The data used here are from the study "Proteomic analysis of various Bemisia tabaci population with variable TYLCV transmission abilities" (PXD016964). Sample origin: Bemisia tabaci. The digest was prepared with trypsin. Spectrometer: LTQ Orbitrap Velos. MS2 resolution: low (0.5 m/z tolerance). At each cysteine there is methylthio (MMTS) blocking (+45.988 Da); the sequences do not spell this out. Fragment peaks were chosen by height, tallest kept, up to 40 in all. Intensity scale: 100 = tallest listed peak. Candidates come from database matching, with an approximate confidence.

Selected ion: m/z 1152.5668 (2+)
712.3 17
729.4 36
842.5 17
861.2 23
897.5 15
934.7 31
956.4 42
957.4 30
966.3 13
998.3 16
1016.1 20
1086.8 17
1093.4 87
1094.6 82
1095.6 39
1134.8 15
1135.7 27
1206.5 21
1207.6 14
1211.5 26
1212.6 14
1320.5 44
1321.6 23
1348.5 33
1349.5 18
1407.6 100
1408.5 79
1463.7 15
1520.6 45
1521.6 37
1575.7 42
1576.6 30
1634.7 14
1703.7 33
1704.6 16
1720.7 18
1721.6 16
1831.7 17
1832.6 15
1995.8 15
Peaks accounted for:
729.4,y5
842.5,y6
956.4,y7
1093.4,y8
1206.5,y9
1320.5,y10
1407.6,y11
1520.6,y12
1720.7,y14
861.2,y14 2+
934.7,y15 2+
1016.1,y16 2+
1211.5,b11
1348.5,b12
1575.7,b14
1703.7,b15
1831.7,b16
712.3,y5-NH3
966.3,b9-H2O
957.4,y7 isotope
1207.6,y9 isotope
1212.6,b11 isotope
1321.6,y10 isotope
1349.5,b12 isotope
1408.5,y11 isotope
1521.6,y12 isotope
1576.6,b14 isotope
1704.6,b15 isotope
1721.6,y14 isotope
1832.6,b16 isotope
Proposed peptides:
1) DSAYFSLLSNIHNIQQYYK, probability 99%
Modifications: none
Chemical formula: C106H154N26O32
Calculated monoisotopic mass: 2303.1222 Da
Matched intensity: 79%
Cleavages seen: 13 of 18
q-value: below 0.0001